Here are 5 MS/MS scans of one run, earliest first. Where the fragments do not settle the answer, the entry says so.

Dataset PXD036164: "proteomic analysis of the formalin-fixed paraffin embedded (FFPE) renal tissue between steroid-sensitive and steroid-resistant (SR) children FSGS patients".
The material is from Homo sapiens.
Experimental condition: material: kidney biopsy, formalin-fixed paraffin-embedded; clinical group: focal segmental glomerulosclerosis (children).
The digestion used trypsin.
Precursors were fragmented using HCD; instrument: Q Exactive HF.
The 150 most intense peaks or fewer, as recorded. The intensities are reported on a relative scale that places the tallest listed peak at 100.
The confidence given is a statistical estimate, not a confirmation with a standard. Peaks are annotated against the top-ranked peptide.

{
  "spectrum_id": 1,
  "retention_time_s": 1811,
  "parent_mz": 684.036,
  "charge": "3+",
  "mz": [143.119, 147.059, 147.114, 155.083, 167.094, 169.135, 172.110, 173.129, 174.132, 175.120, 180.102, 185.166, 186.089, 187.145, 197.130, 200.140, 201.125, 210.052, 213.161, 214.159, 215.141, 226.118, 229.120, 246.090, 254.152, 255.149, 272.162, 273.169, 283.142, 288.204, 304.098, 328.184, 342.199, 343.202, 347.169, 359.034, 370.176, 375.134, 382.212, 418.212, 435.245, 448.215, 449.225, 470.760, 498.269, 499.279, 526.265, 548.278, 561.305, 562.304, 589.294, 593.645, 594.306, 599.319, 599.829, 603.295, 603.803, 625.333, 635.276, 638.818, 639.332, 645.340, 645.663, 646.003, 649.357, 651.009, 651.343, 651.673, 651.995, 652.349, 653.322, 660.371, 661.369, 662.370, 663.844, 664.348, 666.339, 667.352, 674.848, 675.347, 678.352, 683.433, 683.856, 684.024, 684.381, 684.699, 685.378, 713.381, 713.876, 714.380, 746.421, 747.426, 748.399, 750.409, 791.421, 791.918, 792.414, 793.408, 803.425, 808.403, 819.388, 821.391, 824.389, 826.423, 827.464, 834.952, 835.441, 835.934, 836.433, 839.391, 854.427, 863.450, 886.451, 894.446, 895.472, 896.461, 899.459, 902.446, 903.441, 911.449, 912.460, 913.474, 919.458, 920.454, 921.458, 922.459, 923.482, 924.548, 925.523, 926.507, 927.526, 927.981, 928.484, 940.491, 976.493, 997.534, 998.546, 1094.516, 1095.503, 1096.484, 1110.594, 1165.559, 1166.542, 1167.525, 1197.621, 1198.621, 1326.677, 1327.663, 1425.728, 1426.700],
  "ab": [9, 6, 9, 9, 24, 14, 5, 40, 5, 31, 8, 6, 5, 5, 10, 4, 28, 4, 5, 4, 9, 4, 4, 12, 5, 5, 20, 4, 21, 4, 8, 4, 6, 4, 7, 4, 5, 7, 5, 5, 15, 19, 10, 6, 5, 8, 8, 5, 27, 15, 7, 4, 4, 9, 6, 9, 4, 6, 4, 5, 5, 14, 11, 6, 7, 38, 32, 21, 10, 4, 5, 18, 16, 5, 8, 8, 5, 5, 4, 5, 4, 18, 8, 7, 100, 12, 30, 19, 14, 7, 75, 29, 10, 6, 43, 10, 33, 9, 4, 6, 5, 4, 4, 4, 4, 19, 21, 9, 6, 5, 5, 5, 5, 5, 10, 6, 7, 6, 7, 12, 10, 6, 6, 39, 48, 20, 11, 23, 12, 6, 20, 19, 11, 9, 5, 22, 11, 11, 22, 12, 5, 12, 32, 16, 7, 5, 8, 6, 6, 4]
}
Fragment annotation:
y(1)+ +R	175.120
y(3)+ +PY	435.245
y(5)+ +TL	649.357
y(6)+ +P	746.421
y(7)++ +H(cam)	470.760
y(8)+ +G	997.534
y(10)+ +SI	1197.621
y(10)++	599.319
y(11)+ +E	1326.677
y(11)++	663.844
y(12)+ +V	1425.728
y(12)++	713.381
y(14)++ +GV	791.421
y(15)++ +S	834.952
y(18)+++ +PGQ	651.009
b(2)+ +VP	197.130
b(3)+ +G	254.152
b(4)+ +Q	382.212
b(6)+ +SG	526.265
b(7)+ +V	625.333
b(10)+ +VES	940.491
b(12)+ +IG	1110.594
y(3)-NH3+	418.212
y(7)-NH3+	923.482
y(15)-NH3++	826.423
b(9)-H2O+	835.441
a(2)+	169.135
a(6)+	498.269
parent-NH3+++	678.352
int(PGQ)	283.142
int(SGVV)	343.202
int(PGQS)	370.176
y(18)+++ M+1	651.343
y(18)+++ M+2	651.673
y(11)++ M+1	664.348
y(6)+ M+1	747.426
y(14)++ M+1	791.918
y(8)+ M+1	998.546
y(10)+ M+1	1198.621
Sequences that fit:
* VPGQSGVVESIGH(cam)PTLPYR, 90%
Matched intensity: 32%
Bonds covered: 16 of 18
Organism: Homo sapiens

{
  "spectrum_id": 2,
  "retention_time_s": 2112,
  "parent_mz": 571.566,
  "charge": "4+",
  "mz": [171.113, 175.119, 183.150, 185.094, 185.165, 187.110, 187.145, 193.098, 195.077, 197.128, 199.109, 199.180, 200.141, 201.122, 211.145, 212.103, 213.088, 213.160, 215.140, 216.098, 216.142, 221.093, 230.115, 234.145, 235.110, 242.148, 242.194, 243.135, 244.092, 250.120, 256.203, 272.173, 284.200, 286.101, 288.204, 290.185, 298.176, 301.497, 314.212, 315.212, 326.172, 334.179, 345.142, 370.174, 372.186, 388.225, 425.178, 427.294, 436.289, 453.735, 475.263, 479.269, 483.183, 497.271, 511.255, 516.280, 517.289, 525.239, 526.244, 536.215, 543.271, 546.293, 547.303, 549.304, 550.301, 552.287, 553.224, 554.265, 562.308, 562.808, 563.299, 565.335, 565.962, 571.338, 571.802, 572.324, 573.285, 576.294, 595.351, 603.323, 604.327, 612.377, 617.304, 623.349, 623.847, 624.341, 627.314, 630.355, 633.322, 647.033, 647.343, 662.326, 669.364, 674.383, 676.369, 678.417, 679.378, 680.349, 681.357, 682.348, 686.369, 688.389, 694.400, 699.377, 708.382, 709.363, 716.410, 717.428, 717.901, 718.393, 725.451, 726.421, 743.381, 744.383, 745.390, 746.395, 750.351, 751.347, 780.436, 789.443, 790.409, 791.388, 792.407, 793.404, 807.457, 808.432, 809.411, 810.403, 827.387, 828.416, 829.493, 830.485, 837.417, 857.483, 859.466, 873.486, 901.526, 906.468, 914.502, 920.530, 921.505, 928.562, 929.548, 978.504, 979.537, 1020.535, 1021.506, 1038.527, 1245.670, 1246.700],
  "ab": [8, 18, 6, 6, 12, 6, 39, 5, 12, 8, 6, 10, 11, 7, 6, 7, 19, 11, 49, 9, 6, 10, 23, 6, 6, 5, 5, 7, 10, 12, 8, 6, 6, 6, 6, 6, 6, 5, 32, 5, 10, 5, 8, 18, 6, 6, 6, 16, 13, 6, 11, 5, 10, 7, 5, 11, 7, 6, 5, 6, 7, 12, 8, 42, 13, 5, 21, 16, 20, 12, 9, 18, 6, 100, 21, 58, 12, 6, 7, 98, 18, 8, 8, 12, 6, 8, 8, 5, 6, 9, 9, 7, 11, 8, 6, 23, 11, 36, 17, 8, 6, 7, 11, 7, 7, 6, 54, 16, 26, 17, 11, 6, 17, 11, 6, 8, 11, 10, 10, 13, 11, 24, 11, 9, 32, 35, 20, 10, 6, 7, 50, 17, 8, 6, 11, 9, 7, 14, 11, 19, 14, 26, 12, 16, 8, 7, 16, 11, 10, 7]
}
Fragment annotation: nothing assigned
Sequences that fit: no reliable match

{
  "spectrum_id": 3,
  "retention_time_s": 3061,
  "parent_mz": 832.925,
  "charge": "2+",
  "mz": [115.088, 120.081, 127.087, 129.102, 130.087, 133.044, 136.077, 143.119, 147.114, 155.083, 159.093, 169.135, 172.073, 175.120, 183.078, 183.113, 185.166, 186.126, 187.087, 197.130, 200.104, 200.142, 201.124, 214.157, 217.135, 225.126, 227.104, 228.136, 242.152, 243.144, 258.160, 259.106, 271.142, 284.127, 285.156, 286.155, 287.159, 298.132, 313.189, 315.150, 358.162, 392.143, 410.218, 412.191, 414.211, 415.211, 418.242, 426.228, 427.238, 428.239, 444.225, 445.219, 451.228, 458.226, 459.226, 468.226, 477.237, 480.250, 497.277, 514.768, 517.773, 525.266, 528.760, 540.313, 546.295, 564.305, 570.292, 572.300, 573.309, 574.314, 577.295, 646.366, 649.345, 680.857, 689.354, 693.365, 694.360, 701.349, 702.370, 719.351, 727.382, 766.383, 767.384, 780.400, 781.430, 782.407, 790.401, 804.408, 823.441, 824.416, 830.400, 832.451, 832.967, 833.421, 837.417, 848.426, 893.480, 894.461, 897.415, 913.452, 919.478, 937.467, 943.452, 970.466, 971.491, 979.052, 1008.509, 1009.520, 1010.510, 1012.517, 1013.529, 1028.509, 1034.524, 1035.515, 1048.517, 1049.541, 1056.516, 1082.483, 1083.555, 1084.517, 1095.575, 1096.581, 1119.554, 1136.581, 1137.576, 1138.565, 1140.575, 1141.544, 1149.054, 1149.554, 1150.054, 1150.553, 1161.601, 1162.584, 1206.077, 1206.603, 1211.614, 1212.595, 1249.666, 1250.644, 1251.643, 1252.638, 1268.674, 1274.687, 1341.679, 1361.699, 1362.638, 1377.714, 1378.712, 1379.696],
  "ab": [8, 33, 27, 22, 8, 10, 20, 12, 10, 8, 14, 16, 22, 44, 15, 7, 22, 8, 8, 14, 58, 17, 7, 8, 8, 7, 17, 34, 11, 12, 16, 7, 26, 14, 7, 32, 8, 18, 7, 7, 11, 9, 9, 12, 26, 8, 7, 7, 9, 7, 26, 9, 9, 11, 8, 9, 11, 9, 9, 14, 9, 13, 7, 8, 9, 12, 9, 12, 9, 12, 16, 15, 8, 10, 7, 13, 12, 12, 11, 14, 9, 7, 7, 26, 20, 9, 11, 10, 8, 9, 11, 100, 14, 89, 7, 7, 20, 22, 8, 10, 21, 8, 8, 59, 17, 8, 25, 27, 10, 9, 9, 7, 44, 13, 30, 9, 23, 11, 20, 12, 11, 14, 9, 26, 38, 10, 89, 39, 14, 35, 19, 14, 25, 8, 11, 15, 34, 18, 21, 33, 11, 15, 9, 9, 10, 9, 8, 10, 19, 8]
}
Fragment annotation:
y(1)+ +R	175.120
y(3)+ +FE	451.228
y(5)+ +YL	727.382
y(6)+ +E(cam)	913.452
y(7)+ +G	970.466
y(8)+ +L	1083.555
y(9)+ +G	1140.575
y(10)+ +A	1211.614
y(12)++ +PE	719.351
b(3)+ +LGG	228.136
b(6)+ +PEA	525.266
b(13)+	1361.699
y(2)-H2O+	286.155
y(14)-H2O++	767.384
a(2)+	143.119
a(3)+	200.142
a(6)+	497.277
parent-NH3++	824.416
int(AGL)	242.152
int(GPE)	284.127
immonium F	120.081
immonium Y	136.077
y(2)-H2O+ M+1	287.159
Sequences that fit:
* LGGPEAGLGE(cam)YLFER, 90%
Matched intensity: 21%
Bonds covered: 10 of 14
Organism: Homo sapiens

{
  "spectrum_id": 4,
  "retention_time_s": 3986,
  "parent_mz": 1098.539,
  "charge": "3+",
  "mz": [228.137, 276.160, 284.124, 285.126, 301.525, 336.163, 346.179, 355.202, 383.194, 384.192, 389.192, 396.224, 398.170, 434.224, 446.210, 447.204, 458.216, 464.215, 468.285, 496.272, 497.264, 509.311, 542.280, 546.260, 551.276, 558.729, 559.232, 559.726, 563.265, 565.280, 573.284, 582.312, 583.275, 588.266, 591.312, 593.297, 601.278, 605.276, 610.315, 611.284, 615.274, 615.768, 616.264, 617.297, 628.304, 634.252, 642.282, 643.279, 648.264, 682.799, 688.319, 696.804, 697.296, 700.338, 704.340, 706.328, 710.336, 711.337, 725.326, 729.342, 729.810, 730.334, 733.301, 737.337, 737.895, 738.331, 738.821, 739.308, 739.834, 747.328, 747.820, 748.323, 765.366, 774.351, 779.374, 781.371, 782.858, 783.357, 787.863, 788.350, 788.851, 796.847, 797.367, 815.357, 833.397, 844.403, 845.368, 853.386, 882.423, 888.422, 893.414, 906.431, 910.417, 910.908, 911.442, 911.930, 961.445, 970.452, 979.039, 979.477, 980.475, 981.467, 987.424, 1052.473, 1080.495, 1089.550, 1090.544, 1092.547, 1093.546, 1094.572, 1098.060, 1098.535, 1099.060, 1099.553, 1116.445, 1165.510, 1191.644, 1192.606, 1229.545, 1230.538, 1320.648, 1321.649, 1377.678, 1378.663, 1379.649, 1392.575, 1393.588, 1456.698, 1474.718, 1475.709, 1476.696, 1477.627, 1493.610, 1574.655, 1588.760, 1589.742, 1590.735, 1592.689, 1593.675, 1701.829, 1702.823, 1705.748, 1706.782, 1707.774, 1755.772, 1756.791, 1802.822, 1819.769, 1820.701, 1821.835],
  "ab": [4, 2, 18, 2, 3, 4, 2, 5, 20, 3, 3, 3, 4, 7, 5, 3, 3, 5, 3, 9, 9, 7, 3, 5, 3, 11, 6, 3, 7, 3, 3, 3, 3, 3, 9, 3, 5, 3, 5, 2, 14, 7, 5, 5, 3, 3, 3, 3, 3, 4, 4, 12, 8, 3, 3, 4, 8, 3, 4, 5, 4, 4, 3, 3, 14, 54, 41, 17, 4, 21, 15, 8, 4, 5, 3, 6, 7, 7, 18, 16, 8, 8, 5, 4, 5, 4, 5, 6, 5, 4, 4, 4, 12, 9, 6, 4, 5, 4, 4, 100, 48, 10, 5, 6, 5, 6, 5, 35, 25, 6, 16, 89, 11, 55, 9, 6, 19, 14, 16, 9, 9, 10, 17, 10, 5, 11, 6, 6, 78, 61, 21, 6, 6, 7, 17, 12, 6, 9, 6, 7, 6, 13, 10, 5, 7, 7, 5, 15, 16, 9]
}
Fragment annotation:
y(2)+ +EK	276.160
y(4)+ +AS	434.224
y(5)+ +E	563.265
y(6)+ +F	710.336
y(7)+ +A	781.371
y(8)+ +T	882.423
y(9)+ +P	979.477
y(10)+ +L	1092.547
y(11)+ +V	1191.644
y(12)+ +E	1320.648
y(13)+ +G	1377.678
y(14)+ +P	1474.718
y(15)+ +N	1588.760
y(20)++	1089.550
b(5)+	458.216
b(10)+	1116.445
b(10)++	558.729
b(11)+ +I	1229.545
b(11)++	615.274
b(12)+ +Y	1392.575
b(12)++	696.804
b(13)+ +T	1493.610
b(13)++	747.328
b(14)+ +V	1592.689
b(14)++	796.847
b(15)++ +L	853.386
b(16)++ +N	910.417
y(9)-H2O+	961.445
y(14)-H2O+	1456.698
y(29)-H2O++	1589.742
b(13)-H2O++	738.331
b(13)-NH3++	738.821
b(14)-H2O++	787.863
b(14)-NH3++	788.350
b(15)-H2O++	844.403
b(16)-NH3+	1802.822
int(PGE)	284.124
int(PGEVL)	496.272
int(PGE) M+1	285.126
b(10)++ M+1	559.232
y(6)+ M+1	711.337
b(14)-NH3++ M+1	788.851
y(9)+ M+1	980.475
y(10)+ M+1	1093.546
y(12)+ M+1	1321.649
b(12)+ M+1	1393.588
y(14)+ M+1	1475.709
Sequences that fit:
* PSSSVM(ox)NMHEIYTVLNPGEVLPTAFEASEK, 60%
* PSSSVMNM(ox)HEIYTVLNPGEVLPTAFEASEK, 25%
* P(ox)SSSVMNMHEIYTVLNPGEVLPTAFEASEK, 10%
The fragments leave the site open.
Organism: Homo sapiens

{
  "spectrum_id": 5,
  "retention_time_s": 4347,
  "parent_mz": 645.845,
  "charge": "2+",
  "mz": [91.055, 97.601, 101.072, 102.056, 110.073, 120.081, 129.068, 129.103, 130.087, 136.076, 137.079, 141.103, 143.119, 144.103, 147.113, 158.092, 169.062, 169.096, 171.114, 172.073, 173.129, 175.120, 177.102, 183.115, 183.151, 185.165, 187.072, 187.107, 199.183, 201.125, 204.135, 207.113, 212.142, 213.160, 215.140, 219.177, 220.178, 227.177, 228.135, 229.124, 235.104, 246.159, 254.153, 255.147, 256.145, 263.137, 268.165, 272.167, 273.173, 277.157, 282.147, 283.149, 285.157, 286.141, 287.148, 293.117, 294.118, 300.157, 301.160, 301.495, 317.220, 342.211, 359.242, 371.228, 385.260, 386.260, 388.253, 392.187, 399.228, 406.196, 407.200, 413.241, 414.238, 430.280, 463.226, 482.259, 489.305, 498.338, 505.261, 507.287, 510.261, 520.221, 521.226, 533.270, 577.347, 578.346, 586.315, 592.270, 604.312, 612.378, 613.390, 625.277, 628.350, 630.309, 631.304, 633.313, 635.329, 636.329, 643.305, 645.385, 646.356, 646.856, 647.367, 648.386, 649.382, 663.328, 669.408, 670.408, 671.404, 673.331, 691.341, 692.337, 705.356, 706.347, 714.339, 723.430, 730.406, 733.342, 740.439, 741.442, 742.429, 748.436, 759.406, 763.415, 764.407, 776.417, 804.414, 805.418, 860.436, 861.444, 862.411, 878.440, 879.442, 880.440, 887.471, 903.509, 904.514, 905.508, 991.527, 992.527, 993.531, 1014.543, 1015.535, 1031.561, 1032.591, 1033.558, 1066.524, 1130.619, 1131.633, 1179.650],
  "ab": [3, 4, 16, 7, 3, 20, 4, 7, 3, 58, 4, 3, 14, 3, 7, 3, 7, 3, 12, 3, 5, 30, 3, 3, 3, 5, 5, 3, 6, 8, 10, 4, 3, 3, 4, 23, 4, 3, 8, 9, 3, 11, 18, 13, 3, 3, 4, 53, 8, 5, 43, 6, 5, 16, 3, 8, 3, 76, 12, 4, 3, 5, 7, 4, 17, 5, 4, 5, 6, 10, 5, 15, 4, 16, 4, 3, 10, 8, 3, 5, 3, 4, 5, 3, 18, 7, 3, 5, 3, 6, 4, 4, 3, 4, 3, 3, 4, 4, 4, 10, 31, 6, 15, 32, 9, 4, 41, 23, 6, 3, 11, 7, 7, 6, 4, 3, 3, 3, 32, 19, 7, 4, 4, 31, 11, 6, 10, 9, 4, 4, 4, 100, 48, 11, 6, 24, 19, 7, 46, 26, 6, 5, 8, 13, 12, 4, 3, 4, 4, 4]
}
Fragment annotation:
y(1)+ +R	175.120
y(2)+ +A	246.159
y(3)+ +L	359.242
y(4)+ +A	430.280
y(5)+ +F	577.347
y(6)+ +A	648.386
y(7)+ +D	763.415
y(8)+ +D	878.440
y(9)+ +I	991.527
b(2)+ +(fo)-AS	187.072
b(3)+ +L	300.157
b(4)+ +I	413.241
b(6)+ +DD	643.305
b(7)+ +A	714.339
y(1)-NH3+	158.092
y(3)-NH3+	342.211
y(8)-H2O+	860.436
b(2)-H2O+	169.062
b(3)-H2O+	282.147
b(5)-H2O+	510.261
int(SL-CO)	173.129
int(SL-H2O)	183.115
int(LI-CO)	199.183
int(SL)	201.125
int(LI)	227.177
immonium F	120.081
b(3)-H2O+ M+1	283.149
b(3)+ M+1	301.160
y(5)+ M+1	578.346
y(8)+ M+1	879.442
y(8)+ M+2	880.440
y(9)+ M+1	992.527
y(9)+ M+2	993.531
Sequences that fit:
* (fo)-ASLIDDAFALAR, 85%
Matched intensity: 40%
Bonds covered: 10 of 11
Organism: Homo sapiens